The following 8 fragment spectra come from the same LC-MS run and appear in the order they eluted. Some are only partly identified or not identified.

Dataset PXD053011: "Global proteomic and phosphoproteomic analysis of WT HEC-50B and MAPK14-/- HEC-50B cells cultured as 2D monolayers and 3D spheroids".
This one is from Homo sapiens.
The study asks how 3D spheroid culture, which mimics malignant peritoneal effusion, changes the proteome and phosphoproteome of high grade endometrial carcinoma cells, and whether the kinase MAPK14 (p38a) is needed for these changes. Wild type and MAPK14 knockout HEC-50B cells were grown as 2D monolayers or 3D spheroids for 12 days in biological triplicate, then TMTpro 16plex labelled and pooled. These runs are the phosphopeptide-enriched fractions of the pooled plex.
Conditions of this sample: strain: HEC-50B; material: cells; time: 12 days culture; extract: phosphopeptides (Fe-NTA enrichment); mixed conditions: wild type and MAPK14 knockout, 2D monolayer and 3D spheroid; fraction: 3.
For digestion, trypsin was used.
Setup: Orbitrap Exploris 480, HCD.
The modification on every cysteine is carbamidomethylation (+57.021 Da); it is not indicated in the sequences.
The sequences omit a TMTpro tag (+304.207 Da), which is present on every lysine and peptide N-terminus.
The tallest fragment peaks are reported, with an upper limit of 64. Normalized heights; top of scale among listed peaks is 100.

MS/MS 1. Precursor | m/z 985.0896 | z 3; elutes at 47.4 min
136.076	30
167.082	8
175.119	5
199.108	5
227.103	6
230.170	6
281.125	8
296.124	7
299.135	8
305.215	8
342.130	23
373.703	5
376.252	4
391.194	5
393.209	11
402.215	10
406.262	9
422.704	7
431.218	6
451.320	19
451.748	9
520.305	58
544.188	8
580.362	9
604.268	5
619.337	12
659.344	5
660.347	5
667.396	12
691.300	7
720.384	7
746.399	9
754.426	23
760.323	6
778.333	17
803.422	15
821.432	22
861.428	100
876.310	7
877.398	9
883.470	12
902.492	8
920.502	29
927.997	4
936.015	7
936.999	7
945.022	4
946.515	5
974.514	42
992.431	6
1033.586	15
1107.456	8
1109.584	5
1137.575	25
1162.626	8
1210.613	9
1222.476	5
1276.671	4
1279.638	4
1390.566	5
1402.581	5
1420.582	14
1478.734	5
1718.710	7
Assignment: TNPEDIYPSNPTDDDVSSGSS[Phospho]SER [possible, 55%] / TNPEDIYPSNPTDDDVSSGS[Phospho]SSER [unlikely, 35%]
Observed mass: 2952.247 Da
Fragment assignments for the leading candidate:
136.076	30	immonium Y
167.082	8	unassigned
175.119	5	y(1)
199.108	5	internal-PT
227.103	6	internal-PE
230.170	6	unassigned
281.125	8	internal-PSN-H2O
296.124	7	unassigned
299.135	8	internal-PSN
305.215	8	tag ion
342.130	23	internal-PED
373.703	5	unassigned
376.252	4	unassigned
391.194	5	y(3)
393.209	11	unassigned
402.215	10	unassigned
406.262	9	b(1)
422.704	7	unassigned
431.218	6	unassigned
451.320	19	unassigned
451.748	9	unassigned
520.305	58	b(2)
544.188	8	internal-PTDDD
580.362	9	unassigned
604.268	5	y(6)-H3PO4
619.337	12	unassigned
659.344	5	unassigned
660.347	5	unassigned
667.396	12	unassigned
691.300	7	y(7)-H3PO4
720.384	7	unassigned
746.399	9	b(4)
754.426	23	unassigned
760.323	6	unassigned
778.333	17	y(8)-H3PO4
803.422	15	unassigned
821.432	22	unassigned
861.428	100	b(5)
876.310	7	y(8)
877.398	9	y(9)-H3PO4
883.470	12	unassigned
902.492	8	unassigned
920.502	29	unassigned
927.997	4	unassigned
936.015	7	unassigned
936.999	7	unassigned
945.022	4	unassigned
946.515	5	a(6)
974.514	42	b(6)
992.431	6	y(10)-H3PO4
1033.586	15	unassigned
1107.456	8	y(11)-H3PO4
1109.584	5	a(7)
1137.575	25	b(7)
1162.626	8	unassigned
1210.613	9	unassigned
1222.476	5	y(12)-H3PO4
1276.671	4	unassigned
1279.638	4	unassigned
1390.566	5	unassigned
1402.581	5	unassigned
1420.582	14	y(14)-H3PO4
1478.734	5	unassigned
1718.710	7	y(17)-H3PO4

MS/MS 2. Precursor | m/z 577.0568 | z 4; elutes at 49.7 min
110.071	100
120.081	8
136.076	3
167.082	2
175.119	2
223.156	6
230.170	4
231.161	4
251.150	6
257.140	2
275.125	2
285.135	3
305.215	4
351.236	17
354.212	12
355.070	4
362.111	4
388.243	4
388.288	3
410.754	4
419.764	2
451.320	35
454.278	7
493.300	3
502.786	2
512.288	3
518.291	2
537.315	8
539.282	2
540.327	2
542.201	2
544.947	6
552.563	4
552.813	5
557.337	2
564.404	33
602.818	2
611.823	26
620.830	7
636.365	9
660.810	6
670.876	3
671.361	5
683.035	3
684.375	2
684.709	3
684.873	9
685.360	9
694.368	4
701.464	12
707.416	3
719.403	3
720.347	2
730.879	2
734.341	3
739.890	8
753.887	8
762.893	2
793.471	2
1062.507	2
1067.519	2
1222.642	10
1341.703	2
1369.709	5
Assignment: RYT[Phospho]LTEGDFHHLK [confident, 99%]
PTMs: phosphorylation on T3; Error: +2.9 ppm; Observed mass: 2304.198 Da; Stretches of unproven order: Y2-L4, T5-D8
Fragment assignments:
110.071	100	immonium H
120.081	8	immonium F
136.076	3	immonium Y
167.082	2	unassigned
175.119	2	unassigned
223.156	6	internal-HL-CO
230.170	4	unassigned
231.161	4	b(1)²⁺
251.150	6	internal-HL
257.140	2	internal-FH-CO
275.125	2	internal-HH
285.135	3	internal-FH
305.215	4	tag ion
351.236	17	y(3)²⁺
354.212	12	b(3)-H3PO4²⁺
355.070	4	unassigned
362.111	4	unassigned
388.243	4	unassigned
388.288	3	unassigned
410.754	4	b(4)-H3PO4²⁺
419.764	2	y(4)²⁺
451.320	35	y(1)
454.278	7	unassigned
493.300	3	y(5)²⁺
502.786	2	unassigned
512.288	3	unassigned
518.291	2	unassigned
537.315	8	unassigned
539.282	2	unassigned
540.327	2	unassigned
542.201	2	unassigned
544.947	6	unassigned
552.563	4	parent-H3PO4⁴⁺
552.813	5	parent-H3PO4⁴⁺ M+1
557.337	2	unassigned
564.404	33	y(2)
602.818	2	unassigned
611.823	26	b(8)-H3PO4²⁺
620.830	7	unassigned
636.365	9	unassigned
660.810	6	b(8)²⁺
670.876	3	unassigned
671.361	5	unassigned
683.035	3	unassigned
684.375	2	unassigned
684.709	3	unassigned
684.873	9	unassigned
685.360	9	b(9)-H3PO4²⁺
694.368	4	y(9)²⁺
701.464	12	y(3)
707.416	3	b(3)-H3PO4
719.403	3	unassigned
720.347	2	unassigned
730.879	2	unassigned
734.341	3	b(9)²⁺
739.890	8	unassigned
753.887	8	b(10)-H3PO4²⁺
762.893	2	unassigned
793.471	2	unassigned
1062.507	2	unassigned
1067.519	2	unassigned
1222.642	10	b(8)-H3PO4
1341.703	2	unassigned
1369.709	5	b(9)-H3PO4

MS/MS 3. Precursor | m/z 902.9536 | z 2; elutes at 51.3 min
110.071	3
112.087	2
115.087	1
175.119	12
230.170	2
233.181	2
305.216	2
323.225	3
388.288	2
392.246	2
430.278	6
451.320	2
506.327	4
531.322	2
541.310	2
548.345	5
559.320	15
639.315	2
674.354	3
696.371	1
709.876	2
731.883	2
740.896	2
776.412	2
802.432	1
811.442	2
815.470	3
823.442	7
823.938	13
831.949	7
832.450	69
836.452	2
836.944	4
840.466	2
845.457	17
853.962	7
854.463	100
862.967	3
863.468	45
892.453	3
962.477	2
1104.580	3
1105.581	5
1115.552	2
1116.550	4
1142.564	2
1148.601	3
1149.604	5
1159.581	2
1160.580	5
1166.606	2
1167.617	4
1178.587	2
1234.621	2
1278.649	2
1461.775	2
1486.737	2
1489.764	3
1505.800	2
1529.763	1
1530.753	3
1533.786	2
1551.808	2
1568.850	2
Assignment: SRPTS[Phospho]FADELAAR [likely, 65%] / SRPT[Phospho]SFADELAAR [unlikely, 30%]
Observed mass: 1803.893 Da
Fragment assignments for the leading candidate:
110.071	3	unassigned
112.087	2	immonium R-NH3
115.087	1	unassigned
175.119	12	y(1)
230.170	2	unassigned
233.181	2	unassigned
305.216	2	tag ion
323.225	3	unassigned
388.288	2	unassigned
392.246	2	b(1)
430.278	6	y(4)
451.320	2	unassigned
506.327	4	unassigned
531.322	2	b(2)-NH3
541.310	2	y(5)-H2O
548.345	5	b(2)
559.320	15	y(5)
639.315	2	unassigned
674.354	3	y(6)
696.371	1	unassigned
709.876	2	unassigned
731.883	2	unassigned
740.896	2	unassigned
776.412	2	unassigned
802.432	1	unassigned
811.442	2	unassigned
815.470	3	b(5)-H3PO4
823.442	7	unassigned
823.938	13	unassigned
831.949	7	unassigned
832.450	69	unassigned
836.452	2	unassigned
836.944	4	unassigned
840.466	2	unassigned
845.457	17	unassigned
853.962	7	parent-H3PO4²⁺
854.463	100	unassigned
862.967	3	unassigned
863.468	45	unassigned
892.453	3	y(8)
962.477	2	unassigned
1104.580	3	unassigned
1105.581	5	unassigned
1115.552	2	unassigned
1116.550	4	unassigned
1142.564	2	unassigned
1148.601	3	b(8)-H3PO4
1149.604	5	unassigned
1159.581	2	y(11)-H3PO4
1160.580	5	unassigned
1166.606	2	unassigned
1167.617	4	unassigned
1178.587	2	unassigned
1234.621	2	unassigned
1278.649	2	unassigned
1461.775	2	b(11)-H3PO4
1486.737	2	unassigned
1489.764	3	unassigned
1505.800	2	unassigned
1529.763	1	unassigned
1530.753	3	unassigned
1533.786	2	unassigned
1551.808	2	unassigned
1568.850	2	unassigned

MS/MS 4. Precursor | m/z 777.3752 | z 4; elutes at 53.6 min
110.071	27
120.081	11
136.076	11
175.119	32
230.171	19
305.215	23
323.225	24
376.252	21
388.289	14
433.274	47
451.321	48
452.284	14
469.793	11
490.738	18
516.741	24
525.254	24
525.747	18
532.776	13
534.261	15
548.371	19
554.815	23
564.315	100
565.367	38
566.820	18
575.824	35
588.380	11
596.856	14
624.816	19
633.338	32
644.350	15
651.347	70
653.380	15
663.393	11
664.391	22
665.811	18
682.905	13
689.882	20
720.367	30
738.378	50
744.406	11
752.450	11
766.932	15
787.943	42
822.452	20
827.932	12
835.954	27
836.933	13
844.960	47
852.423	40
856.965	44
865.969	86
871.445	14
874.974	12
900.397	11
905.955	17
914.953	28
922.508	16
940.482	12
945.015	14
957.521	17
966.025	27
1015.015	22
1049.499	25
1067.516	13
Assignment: AGMSSNQSISS[Phospho]PVLDAVPRT[Phospho]PSRER [probable, 85%] / AGMSSNQSISS[Phospho]PVLDAVPRTPS[Phospho]RER [unlikely, 10%]
PTMs: phosphorylation on S11 and phosphorylation on T20; Error: +2.5 ppm; Observed mass: 3105.472 Da; Stretches of unproven order: Q7-S8, I9-S11, P12-D15, A16-T20, P21-E24
Fragment assignments for the leading candidate:
110.071	27	unassigned
120.081	11	unassigned
136.076	11	unassigned
175.119	32	y(1)
230.171	19	unassigned
305.215	23	tag ion
323.225	24	unassigned
376.252	21	b(1)
388.289	14	unassigned
433.274	47	b(2)
451.321	48	unassigned
452.284	14	unassigned
469.793	11	unassigned
490.738	18	unassigned
516.741	24	unassigned
525.254	24	unassigned
525.747	18	unassigned
532.776	13	unassigned
534.261	15	unassigned
548.371	19	unassigned
554.815	23	unassigned
564.315	100	b(3)
565.367	38	unassigned
566.820	18	unassigned
575.824	35	y(10)-H3PO4²⁺
588.380	11	unassigned
596.856	14	unassigned
624.816	19	y(10)²⁺
633.338	32	b(4)-H2O
644.350	15	y(5)
651.347	70	b(4)
653.380	15	unassigned
663.393	11	unassigned
664.391	22	unassigned
665.811	18	unassigned
682.905	13	unassigned
689.882	20	y(12)-H3PO4²⁺
720.367	30	b(5)-H2O
738.378	50	b(5)
744.406	11	unassigned
752.450	11	unassigned
766.932	15	unassigned
787.943	42	y(14)-H3PO4²⁺
822.452	20	unassigned
827.932	12	y(14)-H2O²⁺
835.954	27	unassigned
836.933	13	y(14)²⁺
844.960	47	unassigned
852.423	40	b(6)
856.965	44	unassigned
865.969	86	unassigned
871.445	14	y(15)-H3PO4²⁺
874.974	12	unassigned
900.397	11	unassigned
905.955	17	unassigned
914.953	28	y(16)-H3PO4²⁺
922.508	16	unassigned
940.482	12	unassigned
945.015	14	unassigned
957.521	17	unassigned
966.025	27	unassigned
1015.015	22	y(18)-H3PO4²⁺
1049.499	25	b(8)-H2O
1067.516	13	b(8)

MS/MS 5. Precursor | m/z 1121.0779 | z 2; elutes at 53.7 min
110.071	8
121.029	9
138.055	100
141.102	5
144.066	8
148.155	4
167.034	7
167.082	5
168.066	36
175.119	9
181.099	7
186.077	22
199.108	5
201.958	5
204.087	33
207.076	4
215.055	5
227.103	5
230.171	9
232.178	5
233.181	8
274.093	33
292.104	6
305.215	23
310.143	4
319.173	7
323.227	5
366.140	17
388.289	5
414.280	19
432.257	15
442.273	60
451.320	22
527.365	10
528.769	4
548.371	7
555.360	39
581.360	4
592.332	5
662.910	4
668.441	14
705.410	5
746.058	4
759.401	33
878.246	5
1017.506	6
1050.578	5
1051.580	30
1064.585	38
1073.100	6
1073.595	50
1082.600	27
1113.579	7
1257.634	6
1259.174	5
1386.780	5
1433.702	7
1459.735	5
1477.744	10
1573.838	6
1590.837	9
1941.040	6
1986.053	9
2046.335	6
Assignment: HIIS[Phospho]ATSLSTSPTELGSR [unlikely, 25%] / HIISATSLSTS[Phospho]PTELGSR [unlikely, 20%] / HIISATS[Phospho]LSTSPTELGSR [unlikely, 20%] / HIISAT[Phospho]SLSTSPTELGSR [unlikely, 15%]
Observed mass: 2240.141 Da
Fragment assignments for the leading candidate:
110.071	8	immonium H
121.029	9	unassigned
138.055	100	unassigned
141.102	5	unassigned
144.066	8	unassigned
148.155	4	unassigned
167.034	7	unassigned
167.082	5	unassigned
168.066	36	unassigned
175.119	9	y(1)
181.099	7	unassigned
186.077	22	unassigned
199.108	5	unassigned
201.958	5	unassigned
204.087	33	unassigned
207.076	4	unassigned
215.055	5	unassigned
227.103	5	unassigned
230.171	9	unassigned
232.178	5	unassigned
233.181	8	unassigned
274.093	33	unassigned
292.104	6	unassigned
305.215	23	tag ion
310.143	4	unassigned
319.173	7	y(3)
323.227	5	unassigned
366.140	17	unassigned
388.289	5	unassigned
414.280	19	a(1)
432.257	15	y(4)
442.273	60	b(1)
451.320	22	unassigned
527.365	10	a(2)
528.769	4	unassigned
548.371	7	unassigned
555.360	39	b(2)
581.360	4	unassigned
592.332	5	unassigned
662.910	4	unassigned
668.441	14	b(3)
705.410	5	unassigned
746.058	4	unassigned
759.401	33	y(7)
878.246	5	unassigned
1017.506	6	unassigned
1050.578	5	unassigned
1051.580	30	unassigned
1064.585	38	unassigned
1073.100	6	unassigned
1073.595	50	unassigned
1082.600	27	unassigned
1113.579	7	unassigned
1257.634	6	unassigned
1259.174	5	unassigned
1386.780	5	unassigned
1433.702	7	unassigned
1459.735	5	unassigned
1477.744	10	unassigned
1573.838	6	unassigned
1590.837	9	unassigned
1941.040	6	unassigned
1986.053	9	unassigned
2046.335	6	unassigned

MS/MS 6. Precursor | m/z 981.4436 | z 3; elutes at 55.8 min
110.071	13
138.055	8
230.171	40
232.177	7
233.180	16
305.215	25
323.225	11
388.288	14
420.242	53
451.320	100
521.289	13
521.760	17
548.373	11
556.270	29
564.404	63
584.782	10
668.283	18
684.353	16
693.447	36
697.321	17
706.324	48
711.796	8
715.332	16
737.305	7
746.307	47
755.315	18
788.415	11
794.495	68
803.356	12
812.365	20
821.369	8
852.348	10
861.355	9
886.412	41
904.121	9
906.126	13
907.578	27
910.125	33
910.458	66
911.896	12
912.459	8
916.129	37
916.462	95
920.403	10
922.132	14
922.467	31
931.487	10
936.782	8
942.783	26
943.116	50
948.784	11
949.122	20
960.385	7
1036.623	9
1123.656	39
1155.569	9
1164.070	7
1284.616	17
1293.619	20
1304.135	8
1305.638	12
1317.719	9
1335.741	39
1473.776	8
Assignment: DTYSDRS[Phospho]GS[Phospho]SSPDSEITELK [likely, 75%] / DTYSDRS[Phospho]GSSS[Phospho]PDSEITELK [unlikely, 15%] / DTYSDRS[Phospho]GSS[Phospho]SPDSEITELK [unlikely, 10%]
Observed mass: 2941.309 Da
Fragment assignments for the leading candidate:
110.071	13	unassigned
138.055	8	unassigned
230.171	40	unassigned
232.177	7	unassigned
233.180	16	unassigned
305.215	25	tag ion
323.225	11	unassigned
388.288	14	unassigned
420.242	53	b(1)
451.320	100	y(1)
521.289	13	b(2)
521.760	17	b(6)²⁺
548.373	11	unassigned
556.270	29	b(7)-H3PO4²⁺
564.404	63	y(2)
584.782	10	b(8)-H3PO4²⁺
668.283	18	b(9)-H3PO4²⁺
684.353	16	b(3)
693.447	36	y(3)
697.321	17	unassigned
706.324	48	unassigned
711.796	8	b(10)-H3PO4²⁺
715.332	16	unassigned
737.305	7	unassigned
746.307	47	unassigned
755.315	18	b(11)-H3PO4²⁺
788.415	11	unassigned
794.495	68	y(4)
803.356	12	unassigned
812.365	20	unassigned
821.369	8	unassigned
852.348	10	unassigned
861.355	9	b(13)-H3PO4²⁺
886.412	41	b(5)
904.121	9	unassigned
906.126	13	unassigned
907.578	27	y(5)
910.125	33	unassigned
910.458	66	unassigned
911.896	12	unassigned
912.459	8	unassigned
916.129	37	unassigned
916.462	95	unassigned
920.403	10	unassigned
922.132	14	unassigned
922.467	31	unassigned
931.487	10	unassigned
936.782	8	unassigned
942.783	26	unassigned
943.116	50	unassigned
948.784	11	parent-H3PO4³⁺
949.122	20	parent-H3PO4³⁺ M+1
960.385	7	unassigned
1036.623	9	y(6)
1123.656	39	y(7)
1155.569	9	unassigned
1164.070	7	unassigned
1284.616	17	unassigned
1293.619	20	unassigned
1304.135	8	unassigned
1305.638	12	unassigned
1317.719	9	y(9)-H2O
1335.741	39	y(9)
1473.776	8	unassigned

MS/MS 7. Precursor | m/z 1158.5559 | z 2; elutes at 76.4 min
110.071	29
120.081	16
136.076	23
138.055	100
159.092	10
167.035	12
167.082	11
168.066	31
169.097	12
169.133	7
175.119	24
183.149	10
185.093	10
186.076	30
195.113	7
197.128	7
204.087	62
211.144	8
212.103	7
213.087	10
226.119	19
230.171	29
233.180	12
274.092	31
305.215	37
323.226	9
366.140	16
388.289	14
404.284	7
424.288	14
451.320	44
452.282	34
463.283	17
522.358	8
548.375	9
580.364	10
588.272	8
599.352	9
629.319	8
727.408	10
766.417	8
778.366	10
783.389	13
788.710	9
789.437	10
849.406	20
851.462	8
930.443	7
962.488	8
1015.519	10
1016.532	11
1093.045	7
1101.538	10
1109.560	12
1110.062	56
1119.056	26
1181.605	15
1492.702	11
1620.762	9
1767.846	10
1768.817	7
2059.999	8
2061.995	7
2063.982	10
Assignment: SAPYQWPS[Phospho]PEAGIELMR [probable, 90%]
PTMs: phosphorylation on S8; Error: -0.4 ppm; Observed mass: 2315.097 Da; Stretches of unproven order: S1-A2, P3-Q5, W6-S8, P9-E10, A11-I13, E14-M16
Fragment assignments:
110.071	29	unassigned
120.081	16	unassigned
136.076	23	immonium Y
138.055	100	unassigned
159.092	10	immonium W
167.035	12	unassigned
167.082	11	unassigned
168.066	31	unassigned
169.097	12	unassigned
169.133	7	unassigned
175.119	24	y(1)
183.149	10	unassigned
185.093	10	unassigned
186.076	30	unassigned
195.113	7	unassigned
197.128	7	unassigned
204.087	62	unassigned
211.144	8	unassigned
212.103	7	unassigned
213.087	10	unassigned
226.119	19	unassigned
230.171	29	unassigned
233.180	12	unassigned
274.092	31	unassigned
305.215	37	tag ion
323.226	9	unassigned
366.140	16	unassigned
388.289	14	unassigned
404.284	7	unassigned
424.288	14	unassigned
451.320	44	unassigned
452.282	34	unassigned
463.283	17	b(2)
522.358	8	unassigned
548.375	9	unassigned
580.364	10	unassigned
588.272	8	unassigned
599.352	9	unassigned
629.319	8	unassigned
727.408	10	unassigned
766.417	8	unassigned
778.366	10	unassigned
783.389	13	unassigned
788.710	9	unassigned
789.437	10	y(7)
849.406	20	unassigned
851.462	8	b(5)
930.443	7	unassigned
962.488	8	unassigned
1015.519	10	y(9)
1016.532	11	unassigned
1093.045	7	unassigned
1101.538	10	unassigned
1109.560	12	parent-H3PO4²⁺
1110.062	56	unassigned
1119.056	26	unassigned
1181.605	15	y(11)-H3PO4
1492.702	11	unassigned
1620.762	9	unassigned
1767.846	10	unassigned
1768.817	7	b(13)
2059.999	8	unassigned
2061.995	7	unassigned
2063.982	10	unassigned

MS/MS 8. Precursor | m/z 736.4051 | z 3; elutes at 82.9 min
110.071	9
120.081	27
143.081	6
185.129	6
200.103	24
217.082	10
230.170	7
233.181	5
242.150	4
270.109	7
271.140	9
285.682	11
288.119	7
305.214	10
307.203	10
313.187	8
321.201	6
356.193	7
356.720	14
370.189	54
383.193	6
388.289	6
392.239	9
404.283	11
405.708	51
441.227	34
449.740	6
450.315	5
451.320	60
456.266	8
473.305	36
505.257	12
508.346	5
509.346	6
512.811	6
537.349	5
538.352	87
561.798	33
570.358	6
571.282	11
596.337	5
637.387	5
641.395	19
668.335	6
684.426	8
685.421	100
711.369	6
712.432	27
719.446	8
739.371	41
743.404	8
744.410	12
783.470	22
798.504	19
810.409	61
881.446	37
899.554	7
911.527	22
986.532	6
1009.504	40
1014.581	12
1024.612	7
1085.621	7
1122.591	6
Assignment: VS[Phospho]PAAAQLADTLFSK [confident, 99%]
PTMs: phosphorylation on S2; Error: +1.8 ppm; Observed mass: 2206.193 Da; Stretches of unproven order: none
Fragment assignments:
110.071	9	unassigned
120.081	27	immonium F
143.081	6	internal-AA
185.129	6	internal-LA
200.103	24	internal-AQ
217.082	10	internal-DT
230.170	7	unassigned
233.181	5	unassigned
242.150	4	internal-QL
270.109	7	internal-ADT-H2O
271.140	9	internal-AAQ
285.682	11	unassigned
288.119	7	internal-ADT
305.214	10	tag ion
307.203	10	unassigned
313.187	8	internal-AQL
321.201	6	unassigned
356.193	7	unassigned
356.720	14	unassigned
370.189	54	unassigned
383.193	6	unassigned
388.289	6	unassigned
392.239	9	unassigned
404.283	11	b(1)
405.708	51	unassigned
441.227	34	unassigned
449.740	6	unassigned
450.315	5	unassigned
451.320	60	y(1)
456.266	8	unassigned
473.305	36	b(2)-H3PO4
505.257	12	unassigned
508.346	5	unassigned
509.346	6	unassigned
512.811	6	unassigned
537.349	5	unassigned
538.352	87	y(2)
561.798	33	unassigned
570.358	6	b(3)-H3PO4
571.282	11	b(2)
596.337	5	unassigned
637.387	5	unassigned
641.395	19	b(4)-H3PO4
668.335	6	b(3)
684.426	8	unassigned
685.421	100	y(3)
711.369	6	unassigned
712.432	27	b(5)-H3PO4
719.446	8	unassigned
739.371	41	b(4)
743.404	8	unassigned
744.410	12	unassigned
783.470	22	b(6)-H3PO4
798.504	19	y(4)
810.409	61	b(5)
881.446	37	b(6)
899.554	7	y(5)
911.527	22	b(7)-H3PO4
986.532	6	unassigned
1009.504	40	b(7)
1014.581	12	y(6)
1024.612	7	b(8)-H3PO4
1085.621	7	y(7)
1122.591	6	b(8)